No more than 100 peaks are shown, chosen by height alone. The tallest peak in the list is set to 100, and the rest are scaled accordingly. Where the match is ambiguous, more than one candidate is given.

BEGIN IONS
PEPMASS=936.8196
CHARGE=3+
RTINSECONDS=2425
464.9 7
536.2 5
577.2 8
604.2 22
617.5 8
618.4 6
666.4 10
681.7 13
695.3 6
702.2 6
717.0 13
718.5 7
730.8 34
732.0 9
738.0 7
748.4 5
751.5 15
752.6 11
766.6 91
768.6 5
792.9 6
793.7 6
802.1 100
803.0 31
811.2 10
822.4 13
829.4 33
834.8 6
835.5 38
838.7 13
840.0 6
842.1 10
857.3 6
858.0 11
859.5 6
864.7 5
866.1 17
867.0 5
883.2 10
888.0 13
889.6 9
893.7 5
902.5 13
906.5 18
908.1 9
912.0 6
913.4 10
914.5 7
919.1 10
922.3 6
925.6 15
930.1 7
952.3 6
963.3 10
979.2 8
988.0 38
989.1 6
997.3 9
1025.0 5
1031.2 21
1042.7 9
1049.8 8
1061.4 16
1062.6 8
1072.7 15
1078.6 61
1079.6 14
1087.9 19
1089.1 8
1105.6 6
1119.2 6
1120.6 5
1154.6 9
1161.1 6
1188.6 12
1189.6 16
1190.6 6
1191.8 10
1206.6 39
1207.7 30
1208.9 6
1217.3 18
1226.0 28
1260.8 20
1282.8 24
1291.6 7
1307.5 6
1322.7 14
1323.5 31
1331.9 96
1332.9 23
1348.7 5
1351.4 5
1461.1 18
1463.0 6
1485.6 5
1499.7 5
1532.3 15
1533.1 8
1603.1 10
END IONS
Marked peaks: 617.5 [y_5], 748.4 [y_6], 835.5 [y_7], 906.5 [y_8], 1078.6 [y_10], 1206.6 [y_11], 1348.7 [y_13], 913.4 [y_27 3+], 1260.8 [b_13], 666.4 [b_14 2+], 730.8 [b_15 2+], 766.6 [b_16 2+], 802.1 [b_17 2+], 866.1 [b_18 2+], 952.3 [b_20 2+], 988.0 [b_21 2+], 1031.2 [b_22 2+], 1161.1 [b_24 2+], 1226.0 [b_25 2+], 1188.6 [y_11-H2O], 1189.6 [y_11-NH3], 1322.7 [b_27-H2O 2+], 1331.9 [b_27 2+ or b_14], 1079.6 [y_10 M+1], 1190.6 [y_11-NH3 M+1], 1207.7 [y_11 M+1]
Best hit: AVTGGLGLIVHEIAEAAQN[+0.9840]GASMEELVK, probability 90%
Modified residues: deamidation on N19
Elemental formula: C121H202N32O42S
Calculated mass: 2807.4375 Da
Precursor error: -0.2 ppm
Matched intensity: 49%
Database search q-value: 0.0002
Neutral mass: 2807.437 Da

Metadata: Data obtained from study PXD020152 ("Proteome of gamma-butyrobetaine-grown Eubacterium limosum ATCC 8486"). Source organism: Eubacterium limosum. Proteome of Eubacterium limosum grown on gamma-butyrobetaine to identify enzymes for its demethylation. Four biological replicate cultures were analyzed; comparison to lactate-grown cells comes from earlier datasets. Recorded for this sample: strain: ATCC 8486; genome: CP019962.1; material: cells; treatment: gamma-butyrobetaine as growth substrate; dose: 50 mM; medium: defined anaerobic low salt medium. Digestion enzyme: trypsin. The data come from Orbitrap Fusion. The fragment scans are low resolution (about ±0.5 m/z).